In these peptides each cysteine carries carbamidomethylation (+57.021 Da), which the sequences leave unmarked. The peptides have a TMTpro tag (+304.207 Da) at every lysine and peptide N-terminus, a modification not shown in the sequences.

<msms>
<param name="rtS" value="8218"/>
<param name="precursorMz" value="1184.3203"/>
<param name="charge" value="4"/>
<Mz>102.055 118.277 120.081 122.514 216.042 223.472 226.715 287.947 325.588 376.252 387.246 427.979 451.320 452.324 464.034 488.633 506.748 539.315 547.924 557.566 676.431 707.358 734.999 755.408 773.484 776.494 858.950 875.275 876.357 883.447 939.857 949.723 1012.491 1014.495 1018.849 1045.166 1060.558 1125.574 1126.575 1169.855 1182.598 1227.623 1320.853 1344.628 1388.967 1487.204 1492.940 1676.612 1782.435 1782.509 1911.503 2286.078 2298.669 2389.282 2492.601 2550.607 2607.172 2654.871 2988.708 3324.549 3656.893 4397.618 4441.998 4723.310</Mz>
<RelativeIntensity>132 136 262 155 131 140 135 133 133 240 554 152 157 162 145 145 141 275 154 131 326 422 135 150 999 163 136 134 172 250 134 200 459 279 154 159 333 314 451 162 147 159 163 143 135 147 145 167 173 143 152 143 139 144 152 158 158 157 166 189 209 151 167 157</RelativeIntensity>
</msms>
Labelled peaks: 773.484 -> y4+ | 387.246 -> y4++ | 1012.491 -> b6+ | 676.431 -> y3+ | 1125.574 -> b7+ | 539.315 -> b2+ | 120.081 -> immonium F | 883.447 -> b5+ | 376.252 -> b1+ | 451.320 -> y1+ | 2286.078 -> b18-H2O+ | 102.055 -> immonium E | 216.042 -> immonium Y(ph)
What it could be:
- AYSQEEITQGFEETGDTLYAPY(ph)STHFQLQNQPPQK (prob. 0.25)
- AYSQEEITQGFEETGDTLY(ph)APYSTHFQLQNQPPQK (prob. 0.25)
- something unlisted (prob. 0.50)
Neutral mass: 4733.252 Da

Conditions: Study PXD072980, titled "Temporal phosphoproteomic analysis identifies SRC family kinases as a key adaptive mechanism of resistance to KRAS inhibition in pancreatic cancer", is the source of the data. The sample comes from Homo sapiens. Recorded for this sample: strain: Panc 04.03; material: pancreatic cancer cells. Enzyme: trypsin. MS/MS on Orbitrap Exploris 480, fragmentation by HCD.